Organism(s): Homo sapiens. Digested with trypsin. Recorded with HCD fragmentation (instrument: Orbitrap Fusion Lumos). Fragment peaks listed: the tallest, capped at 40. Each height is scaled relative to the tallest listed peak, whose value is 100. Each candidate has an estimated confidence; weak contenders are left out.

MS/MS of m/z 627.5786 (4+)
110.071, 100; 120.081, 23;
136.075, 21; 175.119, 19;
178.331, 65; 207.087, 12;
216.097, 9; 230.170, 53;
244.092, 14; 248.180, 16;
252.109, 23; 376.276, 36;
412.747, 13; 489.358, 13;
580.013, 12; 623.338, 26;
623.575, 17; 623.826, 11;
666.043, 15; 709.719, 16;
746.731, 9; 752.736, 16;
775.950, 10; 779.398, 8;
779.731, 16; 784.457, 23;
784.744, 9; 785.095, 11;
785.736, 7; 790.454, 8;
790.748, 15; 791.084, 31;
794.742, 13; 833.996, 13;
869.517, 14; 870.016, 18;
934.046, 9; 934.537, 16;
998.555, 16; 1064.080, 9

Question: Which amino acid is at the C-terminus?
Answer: R, arginine.

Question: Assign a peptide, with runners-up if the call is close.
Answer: HNEMEEAVGTIK[+229.1629]DK[+229.1629]YER, confident

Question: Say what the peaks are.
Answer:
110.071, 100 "H immonium"; 120.081, 23 "?";
136.075, 21 "Y immonium"; 175.119, 19 "y1";
178.331, 65 "?"; 207.087, 12 "?";
216.097, 9 "int(NE-CO)"; 230.170, 53 "tag ion";
244.092, 14 "int(NE)"; 248.180, 16 "?";
252.109, 23 "b2"; 376.276, 36 "?";
412.747, 13 "y4++"; 489.358, 13 "?";
580.013, 12 "y11+++"; 623.338, 26 "?";
623.575, 17 "?"; 623.826, 11 "?";
666.043, 15 "y13+++"; 709.719, 16 "y14+++";
746.731, 9 "?"; 752.736, 16 "y15+++";
775.950, 10 "y9-NH3++"; 779.398, 8 "?";
779.731, 16 "?"; 784.457, 23 "y9++";
784.744, 9 "?"; 785.095, 11 "?";
785.736, 7 "?"; 790.454, 8 "?";
790.748, 15 "y16+++"; 791.084, 31 "y16+++ isotope";
794.742, 13 "?"; 833.996, 13 "y10++";
869.517, 14 "y11++"; 870.016, 18 "y11++ isotope";
934.046, 9 "y12++"; 934.537, 16 "?";
998.555, 16 "y13++"; 1064.080, 9 "y14++"

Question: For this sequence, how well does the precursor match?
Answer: The m/z should be 627.5796 in theory, so the error is -1.5 ppm.

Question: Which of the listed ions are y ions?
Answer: y1, y4, y9, y10, y11, y12, y13, y14, y15 and y16.

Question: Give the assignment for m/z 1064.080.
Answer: The m/z 1064.080 peak is y14++, meaning the last 14 residues (MEEAVGTIKDKYER), charge 2+.